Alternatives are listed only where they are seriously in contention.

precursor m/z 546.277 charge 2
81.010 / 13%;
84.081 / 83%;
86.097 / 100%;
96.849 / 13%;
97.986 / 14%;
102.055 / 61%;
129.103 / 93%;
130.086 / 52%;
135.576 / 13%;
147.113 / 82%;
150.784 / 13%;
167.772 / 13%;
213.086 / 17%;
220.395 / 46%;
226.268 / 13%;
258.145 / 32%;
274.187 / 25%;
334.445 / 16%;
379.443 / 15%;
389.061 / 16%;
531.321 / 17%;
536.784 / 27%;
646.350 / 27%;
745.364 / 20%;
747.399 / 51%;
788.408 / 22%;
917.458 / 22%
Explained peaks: -
Best hit: none found

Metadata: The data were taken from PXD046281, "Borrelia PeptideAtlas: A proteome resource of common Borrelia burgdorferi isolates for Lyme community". The analysed material came from Borreliella burgdorferi. Recorded for this sample: strain: B31-5A4; method: Q Exactive.